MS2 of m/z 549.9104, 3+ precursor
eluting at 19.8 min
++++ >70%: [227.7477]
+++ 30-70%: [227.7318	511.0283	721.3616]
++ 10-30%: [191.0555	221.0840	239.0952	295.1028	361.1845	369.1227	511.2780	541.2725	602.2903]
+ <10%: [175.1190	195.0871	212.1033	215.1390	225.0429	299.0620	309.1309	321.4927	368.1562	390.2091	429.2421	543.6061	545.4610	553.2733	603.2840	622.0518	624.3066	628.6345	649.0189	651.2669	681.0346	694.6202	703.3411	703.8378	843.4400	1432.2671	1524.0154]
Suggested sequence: EC[+57.0215]NPPNSQPASYQR - probable, 90%
Calculated mass: 1646.7107 Da
Precursor error: -0.8 ppm
Matched intensity: 15%
Bond coverage: 4 of 13
Residues whose order the peaks leave open: E1-Q8, S11-Q13
Matched peaks:
175.1190: y1
361.1845: y6++
553.2733: y4
624.3066: y5
703.3411: y6-H2O
721.3616: y6

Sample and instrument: The digesting enzyme was trypsin. Fragmentation by HCD.